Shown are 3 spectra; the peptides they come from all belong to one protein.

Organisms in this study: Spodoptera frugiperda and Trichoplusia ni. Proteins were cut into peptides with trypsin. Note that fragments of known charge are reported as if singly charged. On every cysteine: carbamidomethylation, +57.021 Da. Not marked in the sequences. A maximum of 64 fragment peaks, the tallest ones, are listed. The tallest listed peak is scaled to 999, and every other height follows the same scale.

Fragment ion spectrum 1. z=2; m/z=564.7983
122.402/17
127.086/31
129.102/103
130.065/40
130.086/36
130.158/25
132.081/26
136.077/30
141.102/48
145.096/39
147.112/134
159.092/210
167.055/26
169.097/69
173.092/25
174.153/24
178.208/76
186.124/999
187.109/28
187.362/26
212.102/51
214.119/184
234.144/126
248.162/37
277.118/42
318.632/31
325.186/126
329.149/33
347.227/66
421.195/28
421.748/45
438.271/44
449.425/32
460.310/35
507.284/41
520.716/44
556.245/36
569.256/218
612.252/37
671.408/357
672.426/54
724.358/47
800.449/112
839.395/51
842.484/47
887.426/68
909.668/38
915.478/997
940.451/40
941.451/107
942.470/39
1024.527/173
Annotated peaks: 147.112 (y1), 234.144 (y2), 347.227 (y3), 460.310 (y4), 671.408 (y6), 800.449 (y7), 915.478 (y8), 214.119 (b2), 329.149 (b3), 129.102 (y1-H2O), 130.086 (y1-NH3), 186.124 (a2), 212.102 (int(PN)), 325.186 (int(PNL)), 438.271 (int(PNLI))
Interpretation: NVDEPNLISK [99%]

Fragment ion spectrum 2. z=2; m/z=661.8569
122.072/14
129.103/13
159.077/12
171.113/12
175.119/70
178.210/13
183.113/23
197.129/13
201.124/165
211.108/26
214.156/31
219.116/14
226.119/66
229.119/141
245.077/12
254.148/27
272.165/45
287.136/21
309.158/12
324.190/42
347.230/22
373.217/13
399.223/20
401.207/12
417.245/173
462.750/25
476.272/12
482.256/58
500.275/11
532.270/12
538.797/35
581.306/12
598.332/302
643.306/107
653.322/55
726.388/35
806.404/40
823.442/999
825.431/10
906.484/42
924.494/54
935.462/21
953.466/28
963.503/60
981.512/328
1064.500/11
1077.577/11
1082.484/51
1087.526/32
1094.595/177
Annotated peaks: 175.119 (y1), 373.217 (y3), 598.332 (y5), 726.388 (y6), 823.442 (y7), 924.494 (y8), 462.750 (y8 2+), 981.512 (y9), 1094.595 (y10), 229.119 (b2), 399.223 (b4), 500.275 (b5), 581.306 (y5-NH3), 806.404 (y7-NH3), 906.484 (y8-H2O), 963.503 (y9-H2O), 1077.577 (y10-NH3), 538.797 (y10-H2O 2+), 211.108 (b2-H2O), 324.190 (b3-H2O), 482.256 (b5-H2O), 201.124 (a2), 159.077 (int(GT)), 171.113 (int(LG)), 226.119 (int(PQ))
Interpretation: EVLGTPQPQTPR [99%]

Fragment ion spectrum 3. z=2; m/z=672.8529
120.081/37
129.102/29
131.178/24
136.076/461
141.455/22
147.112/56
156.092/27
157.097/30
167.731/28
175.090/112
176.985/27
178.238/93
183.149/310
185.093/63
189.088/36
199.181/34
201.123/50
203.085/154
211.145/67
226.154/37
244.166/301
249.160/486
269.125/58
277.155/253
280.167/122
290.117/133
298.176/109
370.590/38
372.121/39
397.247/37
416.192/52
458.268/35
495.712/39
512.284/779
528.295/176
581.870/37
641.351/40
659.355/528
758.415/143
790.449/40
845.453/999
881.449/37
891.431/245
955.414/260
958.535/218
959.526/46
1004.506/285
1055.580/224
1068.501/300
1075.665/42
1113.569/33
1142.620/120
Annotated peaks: 147.112 (y1), 244.166 (y2), 512.284 (y5), 659.355 (y6), 758.415 (y7), 845.453 (y8), 958.535 (y9), 1055.580 (y10), 528.295 (y10 2+), 1142.620 (y11), 203.085 (b2), 290.117 (b3), 129.102 (y1-H2O), 226.154 (y2-H2O), 175.090 (a2), 157.097 (int(SP-CO)), 183.149 (int(PI-CO)), 185.093 (int(SP)), 201.123 (int(IS)), 211.145 (int(PI)), 269.125 (int(PGN)), 280.167 (int(SPI-H2O)), 298.176 (int(SPI)), 397.247 (int(PISV)), 416.192 (int(FPGN)), 120.081 (imm. F)
Interpretation: MASPISVFPGNPK [99%]

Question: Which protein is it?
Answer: Uncharacterized protein LOC113501752 (LOC113501752, A0A7E5WDI8, Trichoplusia ni).